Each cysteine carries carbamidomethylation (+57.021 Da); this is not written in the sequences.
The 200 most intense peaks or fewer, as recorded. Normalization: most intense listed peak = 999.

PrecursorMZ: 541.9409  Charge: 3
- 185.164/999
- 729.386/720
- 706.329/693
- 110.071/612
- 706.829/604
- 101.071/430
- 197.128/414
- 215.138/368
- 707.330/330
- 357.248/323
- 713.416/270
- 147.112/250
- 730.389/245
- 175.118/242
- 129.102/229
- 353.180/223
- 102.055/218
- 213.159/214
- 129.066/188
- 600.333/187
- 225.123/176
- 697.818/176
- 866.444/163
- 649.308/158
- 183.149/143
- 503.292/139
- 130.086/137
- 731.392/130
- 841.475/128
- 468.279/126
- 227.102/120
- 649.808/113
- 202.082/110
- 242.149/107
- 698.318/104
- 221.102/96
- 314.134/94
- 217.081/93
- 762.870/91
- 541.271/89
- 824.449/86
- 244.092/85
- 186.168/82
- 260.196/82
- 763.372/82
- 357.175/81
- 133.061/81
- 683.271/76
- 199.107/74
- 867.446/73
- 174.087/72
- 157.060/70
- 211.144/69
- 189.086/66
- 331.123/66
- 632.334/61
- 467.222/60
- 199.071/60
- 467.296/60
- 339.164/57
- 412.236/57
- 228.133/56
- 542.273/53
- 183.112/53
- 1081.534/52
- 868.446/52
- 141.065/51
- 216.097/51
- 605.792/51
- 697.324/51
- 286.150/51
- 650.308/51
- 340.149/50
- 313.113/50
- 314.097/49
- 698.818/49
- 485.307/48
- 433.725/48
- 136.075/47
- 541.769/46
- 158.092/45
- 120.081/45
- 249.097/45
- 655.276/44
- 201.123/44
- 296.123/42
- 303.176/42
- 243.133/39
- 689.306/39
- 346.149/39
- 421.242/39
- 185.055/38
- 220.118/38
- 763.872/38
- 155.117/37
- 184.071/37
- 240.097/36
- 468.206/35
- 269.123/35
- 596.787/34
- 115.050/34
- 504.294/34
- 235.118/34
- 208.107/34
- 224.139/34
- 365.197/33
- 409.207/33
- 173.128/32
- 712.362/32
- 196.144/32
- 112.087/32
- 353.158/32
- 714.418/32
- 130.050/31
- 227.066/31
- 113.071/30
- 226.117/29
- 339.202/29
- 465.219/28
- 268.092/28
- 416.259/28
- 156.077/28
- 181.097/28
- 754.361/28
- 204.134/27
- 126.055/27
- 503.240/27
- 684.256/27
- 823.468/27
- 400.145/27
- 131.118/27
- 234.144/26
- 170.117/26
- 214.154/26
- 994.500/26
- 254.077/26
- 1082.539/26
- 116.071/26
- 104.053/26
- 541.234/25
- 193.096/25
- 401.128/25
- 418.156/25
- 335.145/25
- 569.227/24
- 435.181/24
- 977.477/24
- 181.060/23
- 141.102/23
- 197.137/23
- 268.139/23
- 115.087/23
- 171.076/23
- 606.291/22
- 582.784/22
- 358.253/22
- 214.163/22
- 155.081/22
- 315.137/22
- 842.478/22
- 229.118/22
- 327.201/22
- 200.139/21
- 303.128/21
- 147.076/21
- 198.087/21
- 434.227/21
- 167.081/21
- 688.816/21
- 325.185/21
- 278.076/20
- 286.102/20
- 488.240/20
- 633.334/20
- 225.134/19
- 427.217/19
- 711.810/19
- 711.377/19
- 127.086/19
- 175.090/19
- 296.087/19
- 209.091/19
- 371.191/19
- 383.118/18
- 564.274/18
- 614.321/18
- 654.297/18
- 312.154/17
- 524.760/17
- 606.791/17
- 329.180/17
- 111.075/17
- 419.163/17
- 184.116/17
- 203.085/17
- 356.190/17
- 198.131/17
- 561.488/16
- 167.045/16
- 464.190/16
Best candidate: VINSESQHPESLQR (high, 99%)
Mods: none
Chemical formula: C67H110N22O25
Monoisotopic mass: 1622.8012 Da
Mass error: -0.2 ppm
Bond coverage: 13 of 13
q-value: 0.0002
Protein's organism: Brugia malayi
Neutral mass: 1622.801 Da
Order taken from the database: none
Fragment annotation:
185.164: a2
729.386: y6
706.329: y12^2+
110.071: imm. H
706.829: y12^2+ isotope
101.071: imm. Q
707.330: y12^2+ 2nd isotope
730.389: y6 isotope
175.118: y1
102.055: imm. E
213.159: b2
697.818: y12-17^2+
866.444: y7
649.308: y11^2+
503.292: y4
731.392: y6 2nd isotope
649.808: y11^2+ isotope
698.318: y12-17^2+ isotope
314.134: internal PES
762.870: y13^2+
186.168: a2 isotope
763.372: y13^2+ isotope
867.446: y7 isotope
331.123: internal NSE
632.334: y5
1081.534: y9
868.446: y7 2nd isotope
605.792: y10^2+
697.324: y12-18^2+
286.150: y2-17
650.308: y11^2+ 2nd isotope
313.113: internal NSE-18
698.818: y12-17^2+ 2nd isotope
433.725: y7^2+
158.092: y1-17
296.123: internal PES-18
303.176: y2
763.872: y13^2+ 2nd isotope
596.787: y10-18^2+
504.294: y4 isotope
365.197: y6^2+
712.362: y6-17
112.087: imm. R-17
353.158: internal SQH
416.259: y3
754.361: y13-17^2+
994.500: y8
1082.539: y9 isotope
418.156: internal NSES
335.145: internal SQH-18
977.477: y8-17
606.291: y10^2+ isotope
214.163: b2 isotope
315.137: internal PES isotope
327.201: b3
434.227: y7^2+ isotope
633.334: y5 isotope
427.217: internal PESL
711.377: y6-18
614.321: y5-18
606.791: y10^2+ 2nd isotope
329.180: internal SLQ
111.075: imm. H isotope
356.190: y6-18^2+
Apparently also in the isolation window: ELQLDQPLK (2+), giving y1 147.112, b2 243.133, y2 260.196, y3 357.248, b3 371.191, y4 485.307, y5 600.333, y6 713.416, y7 841.475

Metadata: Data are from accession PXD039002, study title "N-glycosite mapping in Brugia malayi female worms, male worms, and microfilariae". Sample species: Brugia malayi. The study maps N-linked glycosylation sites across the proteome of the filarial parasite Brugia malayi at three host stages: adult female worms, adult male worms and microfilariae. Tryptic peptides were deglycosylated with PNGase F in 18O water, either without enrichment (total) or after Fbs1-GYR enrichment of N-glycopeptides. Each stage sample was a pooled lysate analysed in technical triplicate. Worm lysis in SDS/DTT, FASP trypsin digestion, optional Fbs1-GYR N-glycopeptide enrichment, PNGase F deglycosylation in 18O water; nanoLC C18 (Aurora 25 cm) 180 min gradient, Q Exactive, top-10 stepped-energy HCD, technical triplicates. The sample: material: whole worms; time: adult male; treatment: PNGase F deglycosylation in 18O water; extract: total tryptic peptides (no enrichment). Digested with trypsin. Data acquired on Q Exactive.